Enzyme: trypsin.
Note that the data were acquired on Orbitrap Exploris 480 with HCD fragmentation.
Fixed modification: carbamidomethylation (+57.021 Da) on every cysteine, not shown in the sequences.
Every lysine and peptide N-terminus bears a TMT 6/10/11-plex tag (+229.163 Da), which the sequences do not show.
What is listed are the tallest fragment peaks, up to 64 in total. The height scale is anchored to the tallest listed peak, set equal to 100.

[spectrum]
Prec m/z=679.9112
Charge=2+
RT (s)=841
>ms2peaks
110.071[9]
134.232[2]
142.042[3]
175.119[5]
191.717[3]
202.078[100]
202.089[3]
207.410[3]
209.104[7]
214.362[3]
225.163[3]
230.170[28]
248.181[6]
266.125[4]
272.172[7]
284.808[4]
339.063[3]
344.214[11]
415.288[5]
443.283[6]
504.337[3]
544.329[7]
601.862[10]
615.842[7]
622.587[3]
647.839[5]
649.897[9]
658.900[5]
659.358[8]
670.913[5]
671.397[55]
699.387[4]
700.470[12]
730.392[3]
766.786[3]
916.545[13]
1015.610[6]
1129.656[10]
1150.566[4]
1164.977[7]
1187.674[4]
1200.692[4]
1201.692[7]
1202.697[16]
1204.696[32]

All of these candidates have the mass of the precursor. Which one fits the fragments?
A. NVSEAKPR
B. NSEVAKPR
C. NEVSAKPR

The answer is A. Count of matched b and y ions: 10 for A, 8 for B and 8 for C.

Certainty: 99%
Labelled peaks: 671.397 prec-NH3 2+, 230.170 intact tag, 916.545 y6, 700.470 y4, 344.214 b1, 659.358 b4, 544.329 b6 2+, 272.172 y2, 443.283 b2, 1015.610 y7, 670.913 prec-H2O 2+, 415.288 a2, 175.119 y1, 730.392 b5